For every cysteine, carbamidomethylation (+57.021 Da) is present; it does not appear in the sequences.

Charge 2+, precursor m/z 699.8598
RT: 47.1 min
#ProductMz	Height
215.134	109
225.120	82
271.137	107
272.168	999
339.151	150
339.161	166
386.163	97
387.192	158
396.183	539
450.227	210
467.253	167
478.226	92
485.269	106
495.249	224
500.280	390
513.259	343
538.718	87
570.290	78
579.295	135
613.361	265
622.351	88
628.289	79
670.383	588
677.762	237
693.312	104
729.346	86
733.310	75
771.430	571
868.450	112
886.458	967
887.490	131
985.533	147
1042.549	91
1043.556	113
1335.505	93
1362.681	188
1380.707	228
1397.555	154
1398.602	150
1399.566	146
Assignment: ELNGVDTGILDPR
Assignment confidence: 99%
Lower-ranked matches: none close
Modifications: none
Formula: C59H99N17O22
Share of listed intensity explained: 72%
Bonds covered: 9 of 12
Cleavage: one end was not made by the enzyme
Peak labels: {"215.134": "a2", "225.120": "b2-18", "271.137": "NGV internal", "272.168": "y2", "339.161": "b3-18", "386.163": "NGVD internal", "387.192": "y3", "396.183": "b4-18", "485.269": "a5", "495.249": "b5-18", "500.280": "y4", "513.259": "b5", "570.290": "y11-17^2", "613.361": "y5", "628.289": "b6", "670.383": "y6", "729.346": "b7", "771.430": "y7", "868.450": "y8-18", "886.458": "y8", "985.533": "y9", "1042.549": "y10", "1043.556": "y10 M+1"}

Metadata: Cleaved with trypsin.